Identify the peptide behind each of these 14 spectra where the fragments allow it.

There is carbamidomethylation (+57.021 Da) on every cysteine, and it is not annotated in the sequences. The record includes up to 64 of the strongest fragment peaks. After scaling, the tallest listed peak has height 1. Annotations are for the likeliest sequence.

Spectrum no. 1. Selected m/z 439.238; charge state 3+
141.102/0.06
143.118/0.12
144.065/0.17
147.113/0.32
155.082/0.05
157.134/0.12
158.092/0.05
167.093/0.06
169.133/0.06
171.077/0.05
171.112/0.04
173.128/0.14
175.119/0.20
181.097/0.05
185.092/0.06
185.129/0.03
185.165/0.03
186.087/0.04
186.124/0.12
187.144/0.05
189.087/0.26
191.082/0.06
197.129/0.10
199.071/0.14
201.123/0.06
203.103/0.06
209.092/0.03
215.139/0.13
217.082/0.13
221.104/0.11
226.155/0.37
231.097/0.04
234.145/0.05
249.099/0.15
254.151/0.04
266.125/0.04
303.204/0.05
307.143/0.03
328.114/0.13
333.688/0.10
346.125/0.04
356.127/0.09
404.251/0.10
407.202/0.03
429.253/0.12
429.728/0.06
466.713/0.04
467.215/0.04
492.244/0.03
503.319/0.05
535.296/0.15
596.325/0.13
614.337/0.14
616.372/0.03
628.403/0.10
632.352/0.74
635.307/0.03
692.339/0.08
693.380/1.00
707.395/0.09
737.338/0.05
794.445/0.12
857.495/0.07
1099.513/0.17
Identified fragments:
- y1, 147.113
- y5, 535.296
- y6, 632.352
- y8, 857.495
- y8^2, 429.253
- b2, 217.082
- b3, 346.125
- b2-H2O, 199.071
- b3-H2O, 328.114
- a2, 189.087
Possible peptides: {"DTEIPKPPPGHK": "99%"}
Mods: none
Calculated mass: 1314.6932 Da
Organism: Caenorhabditis elegans
Order not shown by the fragments: D1-T2, P5-K6, P8-H11

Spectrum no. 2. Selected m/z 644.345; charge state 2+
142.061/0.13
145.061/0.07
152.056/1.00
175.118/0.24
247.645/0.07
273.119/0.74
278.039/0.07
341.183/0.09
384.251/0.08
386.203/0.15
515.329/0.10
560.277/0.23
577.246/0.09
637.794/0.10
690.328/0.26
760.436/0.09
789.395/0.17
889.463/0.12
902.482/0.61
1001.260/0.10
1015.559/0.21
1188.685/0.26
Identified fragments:
- y5, 577.246
- y6, 690.328
- y7, 789.395
- y8, 902.482
- y9, 1015.559
- b2, 145.061
- b3, 273.119
- b4, 386.203
Possible peptides: {"SGQILVIDEADK": "99%"}
Mods: none
Calculated mass: 1286.6718 Da
Organism: Caenorhabditis elegans
Order not shown by the fragments: S1-G2, D8-K12

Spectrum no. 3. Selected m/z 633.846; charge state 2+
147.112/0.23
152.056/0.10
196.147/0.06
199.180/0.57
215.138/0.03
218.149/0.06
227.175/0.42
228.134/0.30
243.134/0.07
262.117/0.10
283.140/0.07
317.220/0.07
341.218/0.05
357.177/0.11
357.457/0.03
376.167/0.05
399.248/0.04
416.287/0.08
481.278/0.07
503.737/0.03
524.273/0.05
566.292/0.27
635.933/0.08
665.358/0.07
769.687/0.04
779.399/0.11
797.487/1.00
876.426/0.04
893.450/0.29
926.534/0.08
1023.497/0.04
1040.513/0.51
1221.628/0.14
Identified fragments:
- y1, 147.112
- y2, 218.149
- y5, 566.292
- y6, 665.358
- y7, 779.399
- y8, 893.450
- y9, 1040.513
- b2, 227.175
- y8-NH3, 876.426
- a2, 199.180
- internal-FN, 262.117
Possible peptides: {"ILFNNVSNFAK": "99%"}
Mods: none
Calculated mass: 1265.6768 Da
Organism: Caenorhabditis elegans
Order not shown by the fragments: S7-F9

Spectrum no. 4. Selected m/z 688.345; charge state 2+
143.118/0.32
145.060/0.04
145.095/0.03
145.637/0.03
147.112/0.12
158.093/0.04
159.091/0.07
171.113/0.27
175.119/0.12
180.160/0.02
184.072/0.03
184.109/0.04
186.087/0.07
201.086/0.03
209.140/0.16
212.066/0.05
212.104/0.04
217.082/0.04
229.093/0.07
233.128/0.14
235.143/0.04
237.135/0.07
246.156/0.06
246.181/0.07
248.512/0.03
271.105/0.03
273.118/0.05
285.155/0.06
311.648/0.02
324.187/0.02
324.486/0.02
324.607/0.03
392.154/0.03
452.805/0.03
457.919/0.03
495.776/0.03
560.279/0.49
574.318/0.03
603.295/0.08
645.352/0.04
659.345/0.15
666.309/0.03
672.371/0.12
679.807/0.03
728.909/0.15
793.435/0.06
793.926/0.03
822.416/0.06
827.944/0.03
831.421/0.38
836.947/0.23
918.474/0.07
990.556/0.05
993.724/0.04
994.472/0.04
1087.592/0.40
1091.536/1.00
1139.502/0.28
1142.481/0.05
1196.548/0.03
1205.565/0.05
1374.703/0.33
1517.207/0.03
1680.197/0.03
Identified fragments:
- y1, 147.112
- y5, 574.318
- y6, 645.352
- y8, 831.421
- y9, 994.472
- y10, 1091.536
- y11, 1205.565
- y11^2, 603.295
- b2, 171.113
- b3, 285.155
- a2, 143.118
Possible peptides: {"AVNPYGEAEANIK": "99%"}
Mods: none
Calculated mass: 1374.6779 Da
Organism: Caenorhabditis elegans
Order not shown by the fragments: A1-V2, G6-E7, E9-I12

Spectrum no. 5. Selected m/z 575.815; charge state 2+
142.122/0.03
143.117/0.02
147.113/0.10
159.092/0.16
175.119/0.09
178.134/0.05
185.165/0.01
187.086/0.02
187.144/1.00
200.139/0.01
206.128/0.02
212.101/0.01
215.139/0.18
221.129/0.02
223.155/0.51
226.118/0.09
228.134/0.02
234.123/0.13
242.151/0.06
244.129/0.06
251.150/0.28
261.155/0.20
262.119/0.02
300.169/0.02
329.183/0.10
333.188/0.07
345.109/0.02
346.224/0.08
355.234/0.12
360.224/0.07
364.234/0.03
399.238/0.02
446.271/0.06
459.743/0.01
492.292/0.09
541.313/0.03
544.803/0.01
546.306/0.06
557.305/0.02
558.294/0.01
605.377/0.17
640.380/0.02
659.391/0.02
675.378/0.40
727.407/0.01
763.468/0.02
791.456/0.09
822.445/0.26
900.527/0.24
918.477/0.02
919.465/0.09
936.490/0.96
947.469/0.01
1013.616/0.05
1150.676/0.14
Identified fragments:
- y1, 175.119
- y3, 333.188
- y4, 446.271
- y6, 675.378
- y7, 822.445
- y8, 936.490
- b2, 215.139
- b3, 329.183
- y5-NH3, 557.305
- y8-H2O, 918.477
- y8-NH3, 919.465
- y8-H2O^2, 459.743
- a2, 187.144
- internal-IN-CO, 200.139
- internal-IN, 228.134
- internal-NF-CO, 234.123
- internal-QL, 242.151
- internal-NF, 262.119
Possible peptides: {"TINFTQLSAR": "99%"}
Mods: none
Calculated mass: 1149.6142 Da
Organism: Caenorhabditis elegans
Order not shown by the fragments: T1-I2, T5-Q6, S8-A9

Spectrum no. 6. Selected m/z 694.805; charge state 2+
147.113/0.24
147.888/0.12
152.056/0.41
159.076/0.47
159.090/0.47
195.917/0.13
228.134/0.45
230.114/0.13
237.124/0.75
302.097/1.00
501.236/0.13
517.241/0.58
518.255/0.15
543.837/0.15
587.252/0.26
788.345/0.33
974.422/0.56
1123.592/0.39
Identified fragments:
- y1, 147.113
- y6, 788.345
- y7, 974.422
- b3, 302.097
- a2, 159.076
- Imm-W, 159.090
Possible peptides: {"DADLWSYFDEK": "90%"}
Mods: none
Calculated mass: 1387.5932 Da
Organism: Caenorhabditis elegans
Order not shown by the fragments: D1-D3, S6-E10

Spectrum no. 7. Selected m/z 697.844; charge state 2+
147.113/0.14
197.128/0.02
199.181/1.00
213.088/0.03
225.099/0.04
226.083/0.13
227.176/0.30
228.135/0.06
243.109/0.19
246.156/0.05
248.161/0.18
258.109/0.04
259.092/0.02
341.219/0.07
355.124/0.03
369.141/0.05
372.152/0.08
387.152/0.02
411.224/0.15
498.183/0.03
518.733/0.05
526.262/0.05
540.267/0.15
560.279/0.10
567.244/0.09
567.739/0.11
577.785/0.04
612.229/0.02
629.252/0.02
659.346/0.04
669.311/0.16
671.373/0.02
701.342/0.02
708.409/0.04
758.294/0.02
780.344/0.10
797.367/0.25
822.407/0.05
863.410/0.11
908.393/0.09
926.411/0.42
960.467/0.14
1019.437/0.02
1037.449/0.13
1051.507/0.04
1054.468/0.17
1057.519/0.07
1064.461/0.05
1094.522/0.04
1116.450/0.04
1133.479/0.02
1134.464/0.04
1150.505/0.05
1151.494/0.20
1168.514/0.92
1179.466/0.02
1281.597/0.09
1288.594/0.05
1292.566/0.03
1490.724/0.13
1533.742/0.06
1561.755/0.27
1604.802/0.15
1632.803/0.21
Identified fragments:
- y1, 147.113
- y2, 248.161
- y3, 411.224
- y4, 540.267
- y5, 669.311
- y6, 797.367
- y7, 926.411
- y8, 1054.468
- y9, 1168.514
- y10, 1281.597
- b2, 227.176
- b3, 341.219
- y6-NH3, 780.344
- y7-H2O, 908.393
- y8-NH3, 1037.449
- y8-H2O^2, 518.733
- y9-H2O, 1150.505
- y9-NH3, 1151.494
- a2, 199.181
- internal-IN, 228.135
- internal-NQ, 243.109
- internal-QE, 258.109
- internal-EE, 259.092
- internal-EQE-H2O, 369.141
- internal-NQE, 372.152
- internal-EQE, 387.152
Possible peptides: {"IINQEQEEYTK": "99%"}
Mods: none
Calculated mass: 1393.6725 Da
Organism: Caenorhabditis elegans
Order not shown by the fragments: none

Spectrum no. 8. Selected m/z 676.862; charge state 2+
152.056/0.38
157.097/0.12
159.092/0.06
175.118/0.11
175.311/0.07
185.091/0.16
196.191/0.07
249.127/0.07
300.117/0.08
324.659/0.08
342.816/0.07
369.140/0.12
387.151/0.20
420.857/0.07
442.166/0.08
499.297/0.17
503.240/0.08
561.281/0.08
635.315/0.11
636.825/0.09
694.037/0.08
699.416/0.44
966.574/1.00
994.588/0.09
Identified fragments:
- y1, 175.118
- y5, 499.297
- y7, 699.416
- y10, 966.574
- b2, 185.091
- b4, 387.151
- b4-H2O, 369.140
- a2, 157.097
- internal-PSD, 300.117
Possible peptides: {"SPSDPAVTVPGGLR": "90%"}
Mods: none
Calculated mass: 1351.7096 Da
Order not shown by the fragments: S1-P2, S3-D4, P5-V7, T8-V9, P10-L13

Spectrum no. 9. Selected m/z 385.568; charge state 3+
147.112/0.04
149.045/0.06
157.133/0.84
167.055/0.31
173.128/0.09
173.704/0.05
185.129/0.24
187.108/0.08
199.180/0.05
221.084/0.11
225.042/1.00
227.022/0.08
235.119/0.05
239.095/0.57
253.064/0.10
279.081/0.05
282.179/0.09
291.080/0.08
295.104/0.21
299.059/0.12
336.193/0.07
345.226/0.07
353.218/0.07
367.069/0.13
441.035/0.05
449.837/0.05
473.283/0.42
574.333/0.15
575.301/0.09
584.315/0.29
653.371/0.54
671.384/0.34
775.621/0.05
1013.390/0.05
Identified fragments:
- y3, 345.226
- y5, 473.283
- y6, 574.333
- y7, 671.384
- y7^2, 336.193
- b2, 185.129
- y7-H2O, 653.371
- b4-H2O, 353.218
- a2, 157.133
- internal-VS, 187.108
Possible peptides: {"ALVSLPTGAGIR": "90%"}
Mods: none
Calculated mass: 1153.6819 Da
Organism: Caenorhabditis elegans
Order not shown by the fragments: A1-L2, V3-L5, G8-A9, G10-R12

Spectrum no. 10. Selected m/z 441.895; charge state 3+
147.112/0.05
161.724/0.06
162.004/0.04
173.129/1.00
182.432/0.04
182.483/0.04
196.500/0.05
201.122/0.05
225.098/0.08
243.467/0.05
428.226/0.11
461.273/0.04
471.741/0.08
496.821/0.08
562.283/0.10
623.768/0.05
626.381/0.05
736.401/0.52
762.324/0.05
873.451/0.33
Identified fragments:
- y6, 736.401
- y7, 873.451
- y9^2, 562.283
- b2, 201.122
- y7-H2O^2, 428.226
- y8-H2O^2, 471.741
- a2, 173.129
- internal-SH, 225.098
Possible peptides: {"SLYSHSEVFVR": "90%"}
Mods: none
Calculated mass: 1322.6619 Da
Order not shown by the fragments: S1-L2, Y3-S4, S6-R11

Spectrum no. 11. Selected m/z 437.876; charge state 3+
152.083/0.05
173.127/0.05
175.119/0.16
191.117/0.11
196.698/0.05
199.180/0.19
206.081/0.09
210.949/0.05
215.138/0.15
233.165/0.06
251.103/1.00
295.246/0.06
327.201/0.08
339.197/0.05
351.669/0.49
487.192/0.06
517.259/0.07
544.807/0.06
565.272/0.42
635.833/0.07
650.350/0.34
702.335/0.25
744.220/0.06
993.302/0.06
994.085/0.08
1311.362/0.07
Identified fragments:
- y1, 175.119
- y4, 565.272
- y5, 702.335
- y5^2, 351.669
- y8^2, 517.259
- a2, 251.103
Possible peptides: {"DYAFIHFNER": "90%"}
Mods: none
Calculated mass: 1310.6044 Da
Organism: Caenorhabditis elegans
Order not shown by the fragments: D1-Y2, A3-I5, F7-E9

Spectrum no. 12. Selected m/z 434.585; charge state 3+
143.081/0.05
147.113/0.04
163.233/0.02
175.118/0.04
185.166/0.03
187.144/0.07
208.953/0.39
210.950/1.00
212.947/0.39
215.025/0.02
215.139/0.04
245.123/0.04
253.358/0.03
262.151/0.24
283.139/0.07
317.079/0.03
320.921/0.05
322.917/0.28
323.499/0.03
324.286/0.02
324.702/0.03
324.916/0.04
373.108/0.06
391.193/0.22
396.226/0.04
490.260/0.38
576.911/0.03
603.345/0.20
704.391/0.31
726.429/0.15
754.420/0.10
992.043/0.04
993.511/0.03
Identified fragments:
- y1, 175.118
- y2, 262.151
- y3, 391.193
- y4, 490.260
- y5, 603.345
- y6, 704.391
- b2, 143.081
- y2-NH3, 245.123
- b5-H2O, 396.226
Possible peptides: {"AALASAITLVESR": "99%"}
Mods: none
Calculated mass: 1300.7351 Da
Organism: Caenorhabditis elegans
Order not shown by the fragments: L3-I7

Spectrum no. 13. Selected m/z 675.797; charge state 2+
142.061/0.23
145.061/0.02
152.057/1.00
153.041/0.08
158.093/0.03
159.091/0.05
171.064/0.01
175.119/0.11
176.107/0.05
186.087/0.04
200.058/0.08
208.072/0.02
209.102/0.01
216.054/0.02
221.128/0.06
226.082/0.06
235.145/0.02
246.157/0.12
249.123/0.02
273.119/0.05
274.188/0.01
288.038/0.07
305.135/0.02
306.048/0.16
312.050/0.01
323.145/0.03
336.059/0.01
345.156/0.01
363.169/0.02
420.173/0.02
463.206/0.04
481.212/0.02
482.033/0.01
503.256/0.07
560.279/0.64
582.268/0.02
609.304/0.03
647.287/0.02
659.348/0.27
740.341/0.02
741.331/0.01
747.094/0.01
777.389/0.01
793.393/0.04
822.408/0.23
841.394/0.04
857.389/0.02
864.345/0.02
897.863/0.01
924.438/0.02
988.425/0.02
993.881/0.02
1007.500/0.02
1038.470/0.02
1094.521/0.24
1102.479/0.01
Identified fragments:
- y1, 175.119
- y2, 274.188
- y5, 609.304
- y6, 740.341
- y7, 841.394
- y8, 988.425
- y9, 1102.479
- b2, 249.123
- b3, 363.169
- y1-NH3, 158.093
- y7-CH4SO, 777.389
- y9-CH4SO, 1038.470
- b3-H2O, 345.156
- a2, 221.128
Possible peptides: {"FTNM(ox)TMSTM(ox)VR": "80%", "FTNM(ox)TM(ox)STMVR": "10%"}
Organism: Caenorhabditis elegans

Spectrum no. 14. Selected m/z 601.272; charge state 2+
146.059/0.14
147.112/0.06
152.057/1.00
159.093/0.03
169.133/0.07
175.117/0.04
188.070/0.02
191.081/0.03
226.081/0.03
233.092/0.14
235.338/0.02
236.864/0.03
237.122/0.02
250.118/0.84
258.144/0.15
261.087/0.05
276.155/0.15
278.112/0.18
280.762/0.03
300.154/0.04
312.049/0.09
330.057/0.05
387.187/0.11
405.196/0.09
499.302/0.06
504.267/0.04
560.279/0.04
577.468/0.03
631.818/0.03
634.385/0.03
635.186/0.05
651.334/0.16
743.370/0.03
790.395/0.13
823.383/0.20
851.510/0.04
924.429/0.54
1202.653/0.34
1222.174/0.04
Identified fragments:
- y1, 147.112
- y2, 276.155
- y3, 405.196
- y4, 504.267
- y5, 651.334
- y7, 823.383
- y8, 924.429
- b2, 278.112
- y2-H2O, 258.144
- y3-H2O, 387.187
- b2-NH3, 261.087
- a2, 250.118
Possible peptides: {"NYTGDFVEEK": "99%"}
Mods: none
Calculated mass: 1200.5299 Da
Organism: Caenorhabditis elegans
Order not shown by the fragments: N1-Y2, G4-D5

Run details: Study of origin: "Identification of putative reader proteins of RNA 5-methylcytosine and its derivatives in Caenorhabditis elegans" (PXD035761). The biological material was derived from Caenorhabditis elegans. Whole-worm lysate pulldown with biotinylated modified RNA baits; TCEP reduction, iodoacetamide alkylation, Lys-C/trypsin digestion, C18 desalting; nano RP-LC (50 cm EASY-Spray C18, 4 h gradient) on Q Exactive, DDA top-15 HCD; MaxQuant, iBAQ. The digestion used trypsin. Spectrometer: Q Exactive. Fragment m/z values are singly charged equivalents where a charge could be assigned, and as recorded otherwise.